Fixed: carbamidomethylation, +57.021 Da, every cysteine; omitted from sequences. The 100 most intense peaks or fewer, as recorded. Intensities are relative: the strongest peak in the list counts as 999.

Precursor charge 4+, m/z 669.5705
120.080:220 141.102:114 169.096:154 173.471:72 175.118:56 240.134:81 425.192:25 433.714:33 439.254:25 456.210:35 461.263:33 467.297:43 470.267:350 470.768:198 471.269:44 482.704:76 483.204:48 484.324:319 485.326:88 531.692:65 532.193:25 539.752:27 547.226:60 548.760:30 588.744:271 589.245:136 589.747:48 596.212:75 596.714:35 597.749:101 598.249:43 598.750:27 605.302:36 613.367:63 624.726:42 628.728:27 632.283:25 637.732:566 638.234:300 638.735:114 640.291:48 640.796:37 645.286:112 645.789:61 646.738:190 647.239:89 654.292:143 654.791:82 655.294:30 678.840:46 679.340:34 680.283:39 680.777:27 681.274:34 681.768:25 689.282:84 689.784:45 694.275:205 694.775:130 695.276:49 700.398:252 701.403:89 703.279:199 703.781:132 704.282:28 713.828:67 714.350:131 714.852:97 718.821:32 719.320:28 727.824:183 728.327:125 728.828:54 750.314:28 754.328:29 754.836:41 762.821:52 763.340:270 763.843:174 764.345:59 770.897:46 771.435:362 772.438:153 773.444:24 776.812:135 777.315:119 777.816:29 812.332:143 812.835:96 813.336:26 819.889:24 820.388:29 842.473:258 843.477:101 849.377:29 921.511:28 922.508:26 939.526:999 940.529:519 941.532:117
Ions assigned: y(1) +R = 175.118, y(4) +PVI = 484.324, y(5) +E = 613.367, y(6) +S = 700.398, y(7) +A = 771.435, y(8) +A = 842.473, y(9) +P = 939.526, y(9)^2+ = 470.267, b(9)^2+ = 531.692, b(10)^2+ +E = 596.212, b(11)^2+ +T = 646.738, b(12)^2+ +L = 703.279, b(13)^2+ +F = 776.812, b(14)^2+ +A = 812.332, y(4)-17 = 467.297, y(9)-18 = 921.511, y(9)-18^2+ = 461.263, b(4)-98 = 439.254, b(8)-98 = 849.377, b(8)-98^2+ = 425.192, b(9)-98^2+ = 482.704, b(10)-98^2+ = 547.226, b(11)-98^2+ = 597.749, b(11)-18^2+ = 637.732, b(12)-98^2+ = 654.292, b(12)-18^2+ = 694.275, b(13)-98^2+ = 727.824, b(14)-98^2+ = 763.340, b(15)-98^2+ = 819.889, PA-28 internal = 141.102, PA internal = 169.096, PAA internal = 240.134, PAASE internal = 456.210, Imm-F = 120.080, y(9)^2+ iso1 = 470.768, y(9)^2+ iso2 = 471.269, b(9)-98^2+ iso1 = 483.204, y(4) iso1 = 485.326, b(9)^2+ iso1 = 532.193, b(10)^2+ iso1 = 596.714, b(11)-98^2+ iso1 = 598.249, b(11)-98^2+ iso2 = 598.750, b(11)-18^2+ iso1 = 638.234, b(11)-18^2+ iso2 = 638.735, b(11)^2+ iso1 = 647.239, b(12)-98^2+ iso1 = 654.791, b(12)-98^2+ iso2 = 655.294, b(12)-18^2+ iso1 = 694.775, b(12)-18^2+ iso2 = 695.276, y(6) iso1 = 701.403, b(12)^2+ iso1 = 703.781, b(12)^2+ iso2 = 704.282, b(13)-98^2+ iso1 = 728.327, b(13)-98^2+ iso2 = 728.828, b(14)-98^2+ iso1 = 763.843, b(14)-98^2+ iso2 = 764.345, y(7) iso1 = 772.438, y(7) iso2 = 773.444, b(13)^2+ iso1 = 777.315, b(13)^2+ iso2 = 777.816, b(14)^2+ iso1 = 812.835, b(14)^2+ iso2 = 813.336, b(15)-98^2+ iso1 = 820.388, y(8) iso1 = 843.477, y(9)-18 iso1 = 922.508, y(9) iso1 = 940.529, y(9) iso2 = 941.532
Top hit: RRGS(+79.97)SGS(+79.97)VDETLFALPAASEPVIR - 0.45; alternatively RRGS(+79.97)S(+79.97)GSVDETLFALPAASEPVIR - 0.25; alternatively RRGSS(+79.97)GS(+79.97)VDETLFALPAASEPVIR - 0.25
From protein: Reticulon-4 (RTN4, Q9NQC3); Location: 178-201; Species: Homo sapiens

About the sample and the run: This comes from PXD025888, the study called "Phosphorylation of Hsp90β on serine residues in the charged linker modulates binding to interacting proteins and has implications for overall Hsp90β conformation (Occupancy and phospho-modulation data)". Sampled organism(s): Homo sapiens. Data were collected on Orbitrap Fusion.